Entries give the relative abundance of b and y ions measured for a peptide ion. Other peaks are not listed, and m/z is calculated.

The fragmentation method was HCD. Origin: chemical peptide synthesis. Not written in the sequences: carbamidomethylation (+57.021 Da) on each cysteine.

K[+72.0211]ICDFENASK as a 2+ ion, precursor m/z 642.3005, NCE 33
147.113 <100> <y1>
234.145 <41> <y2>
305.182 <74> <y3>
314.207 <36> <b2>
419.225 <35> <y4>
474.238 <14> <b3>
548.267 <22> <y5>
695.336 <35> <y6>
810.363 <40> <y7>

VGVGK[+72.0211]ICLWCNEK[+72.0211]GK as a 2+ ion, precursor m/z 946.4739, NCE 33
147.113 <66> <y1>
157.097 <43> <b2>
204.134 <74> <y2>
256.166 <48> <b3>
404.250 <100> <y3>
513.303 <53> <b5>
533.293 <31> <y4>
626.387 <32> <b6>
647.336 <47> <y5>

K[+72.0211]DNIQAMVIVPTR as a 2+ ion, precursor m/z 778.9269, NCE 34
175.119 <55> <y1>
276.167 <2> <y2>
316.150 <32> <b2>
373.219 <74> <y3>
430.193 <66> <b3>
472.288 <30> <y4>
543.277 <27> <b4>
543.287 <27> <b9^2+>
585.372 <25> <y5>
684.440 <30> <y6>
742.373 <4> <b6>
815.481 <46> <y7>
886.518 <71> <y8>
1014.576 <100> <y9>
1127.661 <21> <y10>
1241.703 <20> <y11>
1356.730 <16> <y12>

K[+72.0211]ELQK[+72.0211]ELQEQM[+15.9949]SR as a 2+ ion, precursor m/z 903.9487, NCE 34
175.119 <20> <y1>
262.151 <14> <y2>
330.166 <100> <b2>
409.186 <8> <y3>
443.250 <64> <b3>
537.245 <16> <y4>
571.309 <23> <b4>
666.288 <32> <y5>
771.425 <11> <b5>
794.346 <31> <y6>
803.891 <5> <y12^2+>
900.467 <6> <b6>
907.430 <35> <y7>
1036.473 <42> <y8>
1236.589 <47> <y9>
1364.647 <15> <y10>
1477.732 <18> <y11>
1606.774 <4> <y12>

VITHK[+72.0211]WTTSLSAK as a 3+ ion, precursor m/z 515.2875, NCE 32
147.113 <47> <y1>
209.637 <2> <y4^2+>
213.160 <54> <b2>
218.150 <31> <y2>
253.153 <1> <y5^2+>
303.676 <5> <y6^2+>
305.182 <60> <y3>
314.207 <9> <b3>
326.195 <3> <b5^2+>
354.200 <3> <y7^2+>
418.266 <23> <y4>
419.235 <18> <b6^2+>
451.266 <5> <b4>
469.758 <3> <b7^2+>
505.298 <52> <y5>
520.282 <1> <b8^2+>
547.298 <4> <y9^2+>
606.346 <80> <y6>
615.828 <40> <y10^2+>
651.382 <21> <b5>
666.351 <100> <y11^2+>
707.393 <64> <y7>
722.893 <39> <y12^2+>
837.462 <9> <b6>
893.473 <53> <y8>
938.509 <4> <b7>
1039.557 <1> <b8>
1093.589 <52> <y9>
1126.589 <1> <b9>
1230.648 <1> <y10>

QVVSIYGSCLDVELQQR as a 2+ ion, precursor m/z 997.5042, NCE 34
175.119 <45> <y1>
228.134 <45> <b2>
303.178 <5> <y2>
327.203 <16> <b3>
414.235 <11> <b4>
431.236 <10> <y3>
544.320 <20> <y4>
673.363 <10> <y5>
772.431 <31> <y6>
887.458 <16> <y7>
1000.542 <11> <y8>
1160.573 <20> <y9>
1247.605 <17> <y10>
1304.626 <100> <y11>
1467.690 <95> <y12>
1580.774 <13> <y13>
1667.806 <27> <y14>
1766.874 <13> <y15>

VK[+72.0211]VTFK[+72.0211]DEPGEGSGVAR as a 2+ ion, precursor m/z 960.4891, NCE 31
175.119 <18> <y1>
246.156 <3> <y2>
300.192 <83> <b2>
345.224 <1> <y3>
399.260 <25> <b3>
402.246 <5> <y4>
415.212 <1> <y9^2+>
489.278 <1> <y5>
500.308 <11> <b4>
546.299 <10> <y6>
637.305 <4> <y12^2+>
647.376 <6> <b5>
675.342 <2> <y7>
732.363 <5> <y8>
829.416 <41> <y9>
847.492 <1> <b6>
958.459 <24> <y10>
962.519 <100> <b7>
1073.486 <16> <y11>
1091.562 <1> <b8>
1273.602 <14> <y12>
1374.679 <1> <b11>
1420.670 <8> <y13>
1521.718 <4> <y14>
1620.786 <4> <y15>

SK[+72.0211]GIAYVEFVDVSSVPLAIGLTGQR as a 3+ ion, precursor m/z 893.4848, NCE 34
175.119 <3> <y1>
231.127 <1> <y4^2+>
288.155 <5> <b2>
303.178 <1> <y2>
345.177 <7> <b3>
360.199 <3> <y3>
396.219 <1> <b7^2+>
458.261 <5> <b4>
460.740 <3> <b8^2+>
461.247 <6> <y4>
513.309 <5> <y10^2+>
529.298 <3> <b5>
534.274 <5> <b9^2+>
574.331 <3> <y5>
583.808 <3> <b10^2+>
631.352 <17> <y6>
690.856 <1> <b12^2+>
692.361 <6> <b6>
734.372 <1> <b13^2+>
744.436 <10> <y7>
791.430 <7> <b7>
815.473 <12> <y8>
920.472 <13> <b8>
928.557 <4> <y9>
1025.610 <100> <y10>
1067.541 <8> <b9>
1124.679 <6> <y11>
1166.609 <3> <b10>
1211.711 <6> <y12>
1281.636 <10> <b11>
1298.743 <9> <y13>
1380.705 <1> <b12>
1397.811 <1> <y14>
1512.838 <2> <y15>

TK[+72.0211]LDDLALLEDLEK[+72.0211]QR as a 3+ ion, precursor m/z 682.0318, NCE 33
175.119 <30> <y1>
302.171 <16> <b2>
303.178 <22> <y2>
373.214 <3> <y5^2+>
415.219 <5> <b7^2+>
415.255 <8> <b3>
471.761 <3> <b8^2+>
503.294 <47> <y3>
530.282 <7> <b4>
632.336 <67> <y4>
645.309 <21> <b5>
745.420 <49> <y5>
758.393 <23> <b6>
829.430 <58> <b7>
860.447 <84> <y6>
942.514 <23> <b8>
989.490 <100> <y7>
1102.574 <40> <y8>
1215.658 <7> <y9>

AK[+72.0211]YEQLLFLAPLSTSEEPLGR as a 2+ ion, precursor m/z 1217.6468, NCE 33
175.119 <30> <y1>
272.160 <30> <b2>
435.224 <14> <b3>
442.277 <26> <y4>
571.320 <7> <y5>
593.309 <4> <y11^2+>
787.394 <7> <y7>
805.409 <11> <b6>
918.493 <5> <b7>
975.474 <11> <y9>
1185.611 <100> <y11>
1256.648 <76> <y12>
1369.732 <39> <y13>
1516.801 <48> <y14>
1629.885 <24> <y15>

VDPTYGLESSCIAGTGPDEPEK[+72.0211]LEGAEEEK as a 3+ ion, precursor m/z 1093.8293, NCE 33
147.113 <13> <y1>
276.155 <16> <y2>
534.241 <16> <y4>
662.299 <60> <y6>
665.822 <34> <y11^2+>
746.372 <15> <b7>
791.342 <38> <y7>
836.383 <12> <y14^2+>
875.415 <13> <b8>
904.426 <43> <y8>
1104.542 <20> <y9>
1330.637 <100> <y11>
1459.680 <9> <y12>
1671.760 <14> <y14>

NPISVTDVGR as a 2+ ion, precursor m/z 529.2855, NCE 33
175.119 <45> <y1>
212.103 <85> <b2>
232.140 <1> <y2>
325.187 <8> <b3>
412.219 <3> <b4>
646.352 <26> <y6>
733.384 <100> <y7>
846.468 <41> <y8>

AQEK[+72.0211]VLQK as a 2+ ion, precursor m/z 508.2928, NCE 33
147.113 <23> <y1>
200.103 <52> <b2>
244.166 <4> <y4^2+>
275.171 <20> <y2>
329.146 <7> <b3>
344.224 <2> <y5^2+>
388.255 <36> <y3>
408.745 <1> <y6^2+>
472.774 <3> <y7^2+>
487.324 <26> <y4>
529.262 <7> <b4>
628.330 <4> <b5>
687.440 <33> <y5>
741.414 <2> <b6>
816.483 <100> <y6>
944.541 <2> <y7>

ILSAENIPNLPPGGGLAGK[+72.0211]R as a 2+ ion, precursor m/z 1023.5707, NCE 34
175.119 <15> <y1>
227.175 <4> <b2>
314.207 <5> <b3>
432.257 <4> <y3>
491.277 <5> <y10^2+>
503.294 <3> <y4>
514.287 <4> <b5>
628.330 <10> <b6>
673.399 <2> <y6>
730.421 <2> <y7>
741.414 <7> <b7>
787.442 <3> <y8>
884.495 <9> <y9>
981.548 <57> <y10>
1094.632 <8> <y11>
1208.675 <4> <y12>
1305.727 <100> <y13>
1418.811 <3> <y14>
1532.854 <4> <y15>